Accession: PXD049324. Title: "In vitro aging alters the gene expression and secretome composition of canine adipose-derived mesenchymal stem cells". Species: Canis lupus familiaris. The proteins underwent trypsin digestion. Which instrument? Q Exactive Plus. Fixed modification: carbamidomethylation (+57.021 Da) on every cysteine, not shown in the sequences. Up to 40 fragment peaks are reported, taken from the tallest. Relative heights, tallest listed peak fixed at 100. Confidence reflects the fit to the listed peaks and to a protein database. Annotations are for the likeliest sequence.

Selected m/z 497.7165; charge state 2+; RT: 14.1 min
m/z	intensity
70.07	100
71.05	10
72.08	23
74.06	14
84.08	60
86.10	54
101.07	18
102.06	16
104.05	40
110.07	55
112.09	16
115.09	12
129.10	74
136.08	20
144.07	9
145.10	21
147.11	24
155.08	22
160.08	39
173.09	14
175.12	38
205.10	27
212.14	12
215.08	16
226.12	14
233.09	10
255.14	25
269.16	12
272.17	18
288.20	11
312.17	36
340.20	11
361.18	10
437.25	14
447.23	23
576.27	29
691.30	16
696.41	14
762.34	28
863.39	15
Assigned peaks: y1 (175.12), y5 (447.23), y6 (576.27), y7 (691.30), y8 (762.34), y9 (863.39), b2 (233.09), b2-H2O (215.08), a2 (205.10), Imm-T (74.06), Imm-E (102.06), Imm-M (104.05), Imm-R-NH3 (112.09)
Peptide call: MTADEGTGGR
P(correct): 99%
Other possibilities: -
Theoretical neutral mass: 993.4186 Da
Error: -0.1 ppm
Bond coverage: 6 of 9
Protein's organism: Canis lupus
Precursor neutral mass: 993.418 Da
Stretches of unproven order: G6-G9